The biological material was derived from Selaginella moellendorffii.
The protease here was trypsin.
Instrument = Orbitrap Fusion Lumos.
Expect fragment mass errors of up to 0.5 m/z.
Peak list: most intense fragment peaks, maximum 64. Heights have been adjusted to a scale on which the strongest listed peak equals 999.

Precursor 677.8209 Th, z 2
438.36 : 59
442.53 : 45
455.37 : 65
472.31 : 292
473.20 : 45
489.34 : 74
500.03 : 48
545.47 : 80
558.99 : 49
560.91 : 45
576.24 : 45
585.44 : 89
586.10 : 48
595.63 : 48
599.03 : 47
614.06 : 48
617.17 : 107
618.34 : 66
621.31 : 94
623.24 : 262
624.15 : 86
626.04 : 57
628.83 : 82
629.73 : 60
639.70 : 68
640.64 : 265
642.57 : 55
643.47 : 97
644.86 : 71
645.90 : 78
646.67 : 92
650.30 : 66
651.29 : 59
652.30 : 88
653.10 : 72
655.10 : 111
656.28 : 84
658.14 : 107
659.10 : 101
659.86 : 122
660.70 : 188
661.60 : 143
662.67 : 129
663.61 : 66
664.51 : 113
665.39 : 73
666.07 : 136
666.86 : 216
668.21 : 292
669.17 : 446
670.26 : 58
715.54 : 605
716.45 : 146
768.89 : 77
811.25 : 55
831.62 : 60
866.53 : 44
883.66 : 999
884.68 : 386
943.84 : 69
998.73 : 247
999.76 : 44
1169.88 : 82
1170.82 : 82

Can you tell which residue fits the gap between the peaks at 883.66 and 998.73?
Peak-to-peak difference 115.07; matches aspartate (D), residue mass 115.03.

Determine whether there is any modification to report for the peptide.
No reportable modification.

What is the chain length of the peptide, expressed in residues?
It has 13 residues.

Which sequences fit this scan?
NAGNDPAPETNVR, probability 0.99

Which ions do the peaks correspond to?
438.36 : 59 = ?
442.53 : 45 = y8^2
455.37 : 65 = b5-NH3
472.31 : 292 = b5
473.20 : 45 = b5 13C
489.34 : 74 = y4
500.03 : 48 = y9^2
545.47 : 80 = ?
558.99 : 49 = ?
560.91 : 45 = ?
576.24 : 45 = ?
585.44 : 89 = y11^2
586.10 : 48 = ?
595.63 : 48 = ?
599.03 : 47 = ?
614.06 : 48 = ?
617.17 : 107 = ?
618.34 : 66 = ?
621.31 : 94 = ?
623.24 : 262 = ?
624.15 : 86 = ?
626.04 : 57 = ?
628.83 : 82 = ?
629.73 : 60 = ?
639.70 : 68 = ?
640.64 : 265 = ?
642.57 : 55 = ?
643.47 : 97 = ?
644.86 : 71 = ?
645.90 : 78 = ?
646.67 : 92 = ?
650.30 : 66 = ?
651.29 : 59 = ?
652.30 : 88 = ?
653.10 : 72 = ?
655.10 : 111 = ?
656.28 : 84 = ?
658.14 : 107 = ?
659.10 : 101 = ?
659.86 : 122 = ?
660.70 : 188 = ?
661.60 : 143 = ?
662.67 : 129 = ?
663.61 : 66 = ?
664.51 : 113 = ?
665.39 : 73 = ?
666.07 : 136 = ?
666.86 : 216 = ?
668.21 : 292 = ?
669.17 : 446 = precursor-H2O^2
670.26 : 58 = ?
715.54 : 605 = y6
716.45 : 146 = y6 13C
768.89 : 77 = ?
811.25 : 55 = ?
831.62 : 60 = ?
866.53 : 44 = b9
883.66 : 999 = y8
884.68 : 386 = y8 13C
943.84 : 69 = ?
998.73 : 247 = y9
999.76 : 44 = y9 13C
1169.88 : 82 = ?
1170.82 : 82 = ?

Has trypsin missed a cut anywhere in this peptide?
No, none.

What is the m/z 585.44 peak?
m/z: 585.44 | Ion: y11^2 | Description: the last 11 residues (GNDPAPETNVR), charge 2+

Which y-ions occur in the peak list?
y4, y6, y8, y9 and y11.

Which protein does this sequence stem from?
L-gulonolactone oxidase (SELMODRAFT_123507, D8SRU9), residues 276 to 288 (shared; other genes: 1).